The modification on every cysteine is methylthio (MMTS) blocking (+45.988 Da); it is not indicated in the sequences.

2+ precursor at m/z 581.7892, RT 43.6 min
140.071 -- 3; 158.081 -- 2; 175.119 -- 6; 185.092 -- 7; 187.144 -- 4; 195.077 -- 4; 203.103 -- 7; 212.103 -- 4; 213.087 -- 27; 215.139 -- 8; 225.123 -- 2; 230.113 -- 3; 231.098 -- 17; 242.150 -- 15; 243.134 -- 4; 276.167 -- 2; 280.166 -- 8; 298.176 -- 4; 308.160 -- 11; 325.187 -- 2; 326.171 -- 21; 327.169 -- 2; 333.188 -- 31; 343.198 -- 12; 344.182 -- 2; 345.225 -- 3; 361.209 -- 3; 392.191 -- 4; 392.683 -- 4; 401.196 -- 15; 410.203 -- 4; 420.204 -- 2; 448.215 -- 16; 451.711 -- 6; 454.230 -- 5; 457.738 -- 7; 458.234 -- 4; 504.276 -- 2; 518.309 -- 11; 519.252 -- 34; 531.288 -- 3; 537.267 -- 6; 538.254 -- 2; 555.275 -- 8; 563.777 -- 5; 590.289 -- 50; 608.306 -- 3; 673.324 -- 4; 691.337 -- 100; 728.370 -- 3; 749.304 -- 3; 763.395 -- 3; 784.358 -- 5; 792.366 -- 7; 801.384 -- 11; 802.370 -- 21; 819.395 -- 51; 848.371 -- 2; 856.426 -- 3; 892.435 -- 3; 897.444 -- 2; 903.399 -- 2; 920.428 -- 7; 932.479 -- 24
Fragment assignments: 175.12 y1 | 187.14 int TL-CO | 203.10 a2 | 212.10 int QT-H2O | 213.09 b2-H2O | 215.14 int TL | 230.11 int QT | 231.10 b2 | 242.15 int LQ | 276.17 y2 | 325.19 int TLQ-H2O | 326.17 b3-H2O | 333.19 y3 | 343.20 int TLQ | 344.18 b3 | 401.20 y8-H2O++ | 410.20 y8++ | 448.22 y4 | 454.23 b4-H2O | 457.74 y9-H2O++ | 458.23 y9-NH3++ | 519.25 y5 | 555.28 b5-H2O | 590.29 y6 | 673.32 y7-H2O | 691.34 y7 | 801.38 y8-H2O | 802.37 y8-NH3 | 819.40 y8 | 932.48 y9
Top candidate: ETLQTAADGTR
Estimated probability: 0.99
Mods: none
Elemental formula: C46H79N15O20
Calculated monoisotopic mass: 1161.5626 Da
Bonds covered: 9 of 10
Precursor neutral mass: 1161.564 Da

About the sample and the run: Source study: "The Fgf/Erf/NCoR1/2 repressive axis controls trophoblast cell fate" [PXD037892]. The sample comes from Mus musculus. Anti-FLAG M2 co-immunoprecipitation from nuclear extracts of Tbl1x-3xFlag trophoblast stem cells; on-bead trypsin/LysC digestion; nano RSLC coupled to Orbitrap Fusion Lumos or Q Exactive HF. Recorded for this sample: strain: TSGFP trophoblast stem cell line; material: trophoblast stem cells; genotype: Tbl1x-3xFlag overexpression; treatment: PD0325901; dose: 3 µM; extract: anti-FLAG co-immunoprecipitation of nuclear extract, on-bead digest; method: Orbitrap Fusion Lumos. Cleaved with trypsin. Fragmentation was carried out by HCD.